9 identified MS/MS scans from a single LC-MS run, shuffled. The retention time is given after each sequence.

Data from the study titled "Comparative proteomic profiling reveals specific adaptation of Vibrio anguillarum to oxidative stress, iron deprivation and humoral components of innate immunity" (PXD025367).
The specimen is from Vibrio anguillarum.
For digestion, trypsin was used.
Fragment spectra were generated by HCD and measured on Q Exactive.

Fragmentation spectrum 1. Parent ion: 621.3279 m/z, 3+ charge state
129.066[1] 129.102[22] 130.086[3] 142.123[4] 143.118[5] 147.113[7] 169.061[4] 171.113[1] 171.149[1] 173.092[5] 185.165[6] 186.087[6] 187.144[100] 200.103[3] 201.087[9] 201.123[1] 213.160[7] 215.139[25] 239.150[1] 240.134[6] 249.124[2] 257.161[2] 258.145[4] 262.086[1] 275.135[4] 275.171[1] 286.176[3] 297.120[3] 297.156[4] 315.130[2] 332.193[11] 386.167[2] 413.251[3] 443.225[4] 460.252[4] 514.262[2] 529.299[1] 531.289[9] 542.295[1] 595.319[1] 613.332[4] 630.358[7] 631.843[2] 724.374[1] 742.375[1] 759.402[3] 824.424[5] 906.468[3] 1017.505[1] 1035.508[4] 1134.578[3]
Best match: TLAEGQKVEFEVAQGQK - very strong
Annotation: 129.102 = y1-H2O, 130.086 = y1-NH3, 143.118 = internal VA-CO, 147.113 = y1, 171.113 = internal VA, 173.092 = internal AE-CO, 186.087 = internal GQ, 187.144 = a2, 200.103 = internal AQ, 201.087 = internal AE, 215.139 = b2, 257.161 = y2-H2O, 258.145 = y2-NH3, 275.171 = y2, 286.176 = b3, 297.120 = internal EGQ-H2O, 315.130 = internal EGQ, 332.193 = y3, 386.167 = internal AEGQ, 413.251 = internal GQKV, 443.225 = y4-NH3, 460.252 = y4, 514.262 = y5-NH3, 531.289 = y5, 613.332 = y6-NH3, 630.358 = y6, 631.843 = y11++, 724.374 = y13++, 742.375 = y7-NH3, 759.402 = y7, 824.424 = y15++, 906.468 = y8, 1017.505 = y9-H2O, 1035.508 = y9, 1134.578 = y10
tR = 16.8 min

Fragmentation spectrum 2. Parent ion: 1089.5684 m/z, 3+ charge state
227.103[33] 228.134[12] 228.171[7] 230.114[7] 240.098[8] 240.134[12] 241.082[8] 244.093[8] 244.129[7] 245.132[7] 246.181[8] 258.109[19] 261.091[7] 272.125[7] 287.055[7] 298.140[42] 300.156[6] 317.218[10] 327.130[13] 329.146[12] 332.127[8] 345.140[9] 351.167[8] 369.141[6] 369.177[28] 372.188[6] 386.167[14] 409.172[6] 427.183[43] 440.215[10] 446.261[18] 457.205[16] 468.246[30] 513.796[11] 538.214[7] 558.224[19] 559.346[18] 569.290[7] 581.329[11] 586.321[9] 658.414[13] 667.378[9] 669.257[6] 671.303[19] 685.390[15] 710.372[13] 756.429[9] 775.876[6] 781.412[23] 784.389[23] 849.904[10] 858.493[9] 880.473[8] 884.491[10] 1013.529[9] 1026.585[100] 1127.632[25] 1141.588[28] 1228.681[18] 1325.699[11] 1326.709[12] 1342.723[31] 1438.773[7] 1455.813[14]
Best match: VKDQTIAQEQPEAEMLINTTPAAEVIEAVK - very strong
Annotation: 227.103 = internal PE, 228.134 = internal IN, 228.171 = b2, 230.114 = internal QT, 240.098 = internal QE-H2O, 240.134 = internal PAA, 244.093 = internal DQ, 244.129 = internal KD, 245.132 = internal ML, 246.181 = y2, 258.109 = internal QE, 261.091 = internal EM, 272.125 = internal AAE, 298.140 = internal PEA, 300.156 = internal TTP, 317.218 = y3, 327.130 = internal DQT-H2O, 329.146 = internal AQE, 332.127 = internal AEM, 345.140 = internal DQT, 369.177 = internal PAAE, 372.188 = internal KDQ, 386.167 = internal QEQ, 427.183 = internal PEAE, 446.261 = y4, 457.205 = internal AQEQ, 468.246 = internal PAAEV, 513.796 = y10++, 558.224 = internal PEAEM, 559.346 = y5, 581.329 = internal PAAEVI, 658.414 = y6, 667.378 = b6-H2O, 671.303 = internal PEAEML, 685.390 = b6, 756.429 = b7, 775.876 = b14-NH3++, 784.389 = b14++, 849.904 = b15++, 858.493 = y8, 884.491 = b8, 1013.529 = b9, 1026.585 = y10, 1127.632 = y11, 1141.588 = b10, 1228.681 = y12, 1325.699 = y13-NH3, 1326.709 = y13-NH3 13C, 1342.723 = y13, 1438.773 = y14-NH3, 1455.813 = y14
tR = 46.3 min

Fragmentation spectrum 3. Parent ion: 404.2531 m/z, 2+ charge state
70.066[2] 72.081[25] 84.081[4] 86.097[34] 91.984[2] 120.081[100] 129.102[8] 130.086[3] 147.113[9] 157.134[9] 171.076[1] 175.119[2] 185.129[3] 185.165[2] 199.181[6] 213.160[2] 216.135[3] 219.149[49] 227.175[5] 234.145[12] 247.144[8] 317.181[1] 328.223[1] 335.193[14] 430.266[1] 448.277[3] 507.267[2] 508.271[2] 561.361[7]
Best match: FVLLTSK - very strong
Annotation: 72.081 = V immonium, 84.081 = K-NH3 immonium, 86.097 = L/I immonium, 120.081 = F immonium, 129.102 = y1-H2O, 130.086 = y1-NH3, 147.113 = y1, 185.165 = internal VL-CO, 199.181 = internal LL-CO, 213.160 = internal VL, 216.135 = y2-H2O, 219.149 = a2, 227.175 = internal LL, 234.145 = y2, 247.144 = b2, 317.181 = y3-H2O, 328.223 = internal LLT, 335.193 = y3, 430.266 = y4-H2O, 448.277 = y4, 561.361 = y5
tR = 21.4 min

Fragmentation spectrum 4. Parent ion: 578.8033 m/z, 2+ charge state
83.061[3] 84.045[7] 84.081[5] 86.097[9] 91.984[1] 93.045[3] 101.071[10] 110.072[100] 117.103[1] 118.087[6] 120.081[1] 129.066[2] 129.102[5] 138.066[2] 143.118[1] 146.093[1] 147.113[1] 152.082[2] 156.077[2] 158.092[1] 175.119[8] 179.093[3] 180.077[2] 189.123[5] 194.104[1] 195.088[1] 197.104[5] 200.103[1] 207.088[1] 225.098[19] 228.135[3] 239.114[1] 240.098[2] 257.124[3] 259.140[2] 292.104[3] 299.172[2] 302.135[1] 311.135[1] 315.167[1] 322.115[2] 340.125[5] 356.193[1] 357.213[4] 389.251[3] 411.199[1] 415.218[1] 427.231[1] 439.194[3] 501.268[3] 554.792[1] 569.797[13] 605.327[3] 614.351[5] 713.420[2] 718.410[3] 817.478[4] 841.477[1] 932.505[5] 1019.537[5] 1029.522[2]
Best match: HSDVISELTR - very strong
Annotation: 84.045 = E-H2O immonium, 86.097 = L/I immonium, 110.072 = H immonium, 158.092 = y1-NH3, 175.119 = y1, 197.104 = a2, 207.088 = b2-H2O, 225.098 = b2, 259.140 = y2-NH3, 302.135 = internal SDV, 322.115 = b3-H2O, 340.125 = b3, 389.251 = y3, 411.199 = a4, 415.218 = internal SDVI, 439.194 = b4, 501.268 = y4-NH3, 569.797 = parent-H2O++, 605.327 = y5, 718.410 = y6, 817.478 = y7, 932.505 = y8, 1019.537 = y9
tR = 16.8 min

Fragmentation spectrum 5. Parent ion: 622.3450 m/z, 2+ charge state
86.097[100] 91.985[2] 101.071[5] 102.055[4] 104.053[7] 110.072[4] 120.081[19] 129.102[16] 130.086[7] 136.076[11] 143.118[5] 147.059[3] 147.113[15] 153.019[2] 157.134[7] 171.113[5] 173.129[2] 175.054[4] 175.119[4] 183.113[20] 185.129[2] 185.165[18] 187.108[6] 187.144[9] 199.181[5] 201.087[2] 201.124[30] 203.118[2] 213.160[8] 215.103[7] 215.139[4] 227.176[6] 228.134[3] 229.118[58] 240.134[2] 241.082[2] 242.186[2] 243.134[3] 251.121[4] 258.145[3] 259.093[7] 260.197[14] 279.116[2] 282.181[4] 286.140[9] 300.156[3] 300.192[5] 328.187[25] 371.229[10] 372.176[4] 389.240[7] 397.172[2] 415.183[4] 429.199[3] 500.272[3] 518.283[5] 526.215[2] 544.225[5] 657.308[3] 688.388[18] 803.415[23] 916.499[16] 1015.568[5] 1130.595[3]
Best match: LDVLDGLEELK - very strong
Annotation: 86.097 = L/I immonium, 102.055 = E immonium, 129.102 = y1-H2O, 130.086 = y1-NH3, 143.118 = internal GL-CO, 147.113 = y1, 171.113 = internal GL, 185.165 = internal VL-CO, 187.108 = internal DV-CO, 201.124 = a2, 213.160 = internal VL, 215.103 = internal DV, 215.139 = internal LE-CO, 229.118 = b2, 241.082 = internal EE-H2O, 242.186 = y2-H2O, 243.134 = internal LE, 259.093 = internal EE, 260.197 = y2, 286.140 = internal LDG, 300.156 = internal GLE, 300.192 = a3, 328.187 = b3, 371.229 = y3-H2O, 372.176 = internal LEE, 389.240 = y3, 415.183 = internal DGLE, 429.199 = internal GLEE, 500.272 = y4-H2O, 518.283 = y4, 688.388 = y6, 803.415 = y7, 916.499 = y8, 1015.568 = y9, 1130.595 = y10
tR = 45.0 min

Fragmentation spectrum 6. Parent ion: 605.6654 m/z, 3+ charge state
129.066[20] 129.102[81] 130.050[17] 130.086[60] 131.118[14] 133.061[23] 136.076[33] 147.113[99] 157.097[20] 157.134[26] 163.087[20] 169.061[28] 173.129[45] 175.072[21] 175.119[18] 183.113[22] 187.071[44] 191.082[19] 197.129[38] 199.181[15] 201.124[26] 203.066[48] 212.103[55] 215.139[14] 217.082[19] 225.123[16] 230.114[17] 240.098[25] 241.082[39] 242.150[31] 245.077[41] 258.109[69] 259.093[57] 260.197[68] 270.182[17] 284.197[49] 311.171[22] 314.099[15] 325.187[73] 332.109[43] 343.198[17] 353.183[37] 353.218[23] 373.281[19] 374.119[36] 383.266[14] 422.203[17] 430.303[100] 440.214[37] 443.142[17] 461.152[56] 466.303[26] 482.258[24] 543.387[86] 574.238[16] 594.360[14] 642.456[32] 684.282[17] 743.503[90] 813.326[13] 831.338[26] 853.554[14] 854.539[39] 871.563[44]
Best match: EGALSDEEIQTVLGLIK - very strong
Annotation: 129.066 = internal GA, 129.102 = y1-H2O, 130.086 = y1-NH3, 147.113 = y1, 169.061 = b2-H2O, 173.129 = internal LS-CO, 175.072 = internal SD-CO, 183.113 = internal LS-H2O, 187.071 = b2, 201.124 = internal LS, 203.066 = internal SD, 217.082 = internal DE-CO, 230.114 = a3, 240.098 = b3-H2O, 241.082 = internal EE-H2O, 242.150 = internal IQ, 245.077 = internal DE, 258.109 = b3, 259.093 = internal EE, 260.197 = y2, 270.182 = internal VLG, 284.197 = internal LGL, 314.099 = internal SDE-H2O, 325.187 = internal IQT-H2O, 332.109 = internal SDE, 343.198 = internal IQT, 353.183 = b4-H2O, 373.281 = y3, 374.119 = internal DEE, 383.266 = internal VLGL, 430.303 = y4, 440.214 = b5-H2O, 461.152 = internal SDEE, 543.387 = y5, 642.456 = y6, 684.282 = b7-H2O, 743.503 = y7, 813.326 = b8-H2O, 831.338 = b8, 853.554 = y8-H2O, 854.539 = y8-NH3, 871.563 = y8
tR = 57.9 min

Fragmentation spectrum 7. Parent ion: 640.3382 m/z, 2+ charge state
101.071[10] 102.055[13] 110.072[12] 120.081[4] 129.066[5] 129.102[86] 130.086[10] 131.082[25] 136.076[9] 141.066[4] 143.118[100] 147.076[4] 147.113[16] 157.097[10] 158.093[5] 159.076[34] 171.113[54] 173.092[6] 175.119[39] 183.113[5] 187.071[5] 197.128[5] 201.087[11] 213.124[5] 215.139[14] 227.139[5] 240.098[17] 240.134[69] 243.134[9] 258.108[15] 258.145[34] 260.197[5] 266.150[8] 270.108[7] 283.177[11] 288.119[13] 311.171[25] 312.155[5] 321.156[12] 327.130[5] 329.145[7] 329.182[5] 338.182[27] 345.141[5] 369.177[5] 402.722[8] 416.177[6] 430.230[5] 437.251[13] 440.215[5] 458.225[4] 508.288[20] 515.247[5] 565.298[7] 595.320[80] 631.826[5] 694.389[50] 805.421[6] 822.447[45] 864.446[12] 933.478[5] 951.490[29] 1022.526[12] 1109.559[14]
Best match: GLSAEQVSAVYR - very strong
Annotation: 101.071 = Q immonium, 102.055 = E immonium, 131.082 = internal SA-CO, 136.076 = Y immonium, 141.066 = internal SA-H2O, 143.118 = a2, 158.093 = y1-NH3, 159.076 = internal SA, 171.113 = b2, 173.092 = internal AE-CO, 175.119 = y1, 201.087 = internal AE, 240.098 = internal EQ-H2O, 240.134 = b3-H2O, 258.108 = internal EQ, 258.145 = b3, 270.108 = internal SAE-H2O, 288.119 = internal SAE, 311.171 = b4-H2O, 321.156 = y2-NH3, 329.145 = internal AEQ, 329.182 = b4, 338.182 = y2, 402.722 = y7-H2O++, 416.177 = internal SAEQ, 430.230 = a5, 437.251 = y3, 440.215 = b5-H2O, 458.225 = b5, 508.288 = y4, 595.320 = y5, 631.826 = parent-NH3++, 694.389 = y6, 805.421 = y7-NH3, 822.447 = y7, 933.478 = y8-H2O, 951.490 = y8, 1022.526 = y9, 1109.559 = y10
tR = 19.0 min

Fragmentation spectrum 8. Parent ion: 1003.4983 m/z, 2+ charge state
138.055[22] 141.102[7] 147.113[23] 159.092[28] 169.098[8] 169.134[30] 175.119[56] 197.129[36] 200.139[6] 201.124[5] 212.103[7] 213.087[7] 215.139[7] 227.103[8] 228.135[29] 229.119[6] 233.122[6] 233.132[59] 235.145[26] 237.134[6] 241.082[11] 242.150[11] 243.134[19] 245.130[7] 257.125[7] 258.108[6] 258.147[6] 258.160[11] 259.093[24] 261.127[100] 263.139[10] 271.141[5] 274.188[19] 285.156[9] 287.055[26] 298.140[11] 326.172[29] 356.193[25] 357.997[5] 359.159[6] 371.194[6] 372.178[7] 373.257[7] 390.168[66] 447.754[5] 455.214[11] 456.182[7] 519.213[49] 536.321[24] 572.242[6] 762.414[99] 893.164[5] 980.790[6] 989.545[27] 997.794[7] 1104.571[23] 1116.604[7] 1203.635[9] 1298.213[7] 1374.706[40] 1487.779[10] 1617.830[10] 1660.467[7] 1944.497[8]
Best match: M(+15.99)LEEIGNVDNIPEYVVR - very strong
Annotation: 175.119 = y1, 197.129 = b2-CH4SO, 200.139 = internal NI-CO, 215.139 = internal LE-CO, 227.103 = internal PE, 228.135 = internal NI, 233.132 = a2, 235.145 = internal YV-CO, 241.082 = internal EE-H2O, 243.134 = internal LE, 259.093 = internal EE, 261.127 = b2, 263.139 = internal YV, 271.141 = internal GNV, 274.188 = y2, 285.156 = internal IGN, 326.172 = b3-CH4SO, 372.178 = internal LEE, 373.257 = y3, 390.168 = b3, 455.214 = b4-CH4SO, 519.213 = b4, 536.321 = y4, 762.414 = y6, 989.545 = y8, 1104.571 = y9, 1203.635 = y10, 1374.706 = y12, 1487.779 = y13
tR = 37.7 min

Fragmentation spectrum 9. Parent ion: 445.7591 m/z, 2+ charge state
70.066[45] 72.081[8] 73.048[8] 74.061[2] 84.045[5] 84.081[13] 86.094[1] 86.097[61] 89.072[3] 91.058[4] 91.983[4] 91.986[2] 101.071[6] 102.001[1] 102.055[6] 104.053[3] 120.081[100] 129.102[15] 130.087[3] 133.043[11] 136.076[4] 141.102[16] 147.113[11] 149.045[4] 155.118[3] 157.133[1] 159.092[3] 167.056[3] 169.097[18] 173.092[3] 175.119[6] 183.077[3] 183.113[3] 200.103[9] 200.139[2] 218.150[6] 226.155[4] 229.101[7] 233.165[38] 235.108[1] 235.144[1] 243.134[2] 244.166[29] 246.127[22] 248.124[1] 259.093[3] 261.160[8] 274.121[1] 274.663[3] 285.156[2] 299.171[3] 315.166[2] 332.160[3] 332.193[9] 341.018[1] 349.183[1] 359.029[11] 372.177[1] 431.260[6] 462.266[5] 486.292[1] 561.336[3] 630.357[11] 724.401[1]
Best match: FLAQVNAK - very strong
Annotation: 72.081 = V immonium, 84.045 = Q-NH3 immonium, 84.081 = K-NH3 immonium, 86.097 = L/I immonium, 101.071 = Q immonium, 120.081 = F immonium, 129.102 = y1-H2O, 130.087 = y1-NH3, 147.113 = y1, 200.103 = internal AQ, 200.139 = y2-H2O, 218.150 = y2, 233.165 = a2, 261.160 = b2, 285.156 = internal VNA, 299.171 = internal AQV, 315.166 = y3-NH3, 332.193 = b3, 431.260 = y4, 630.357 = y6
tR = 15.0 min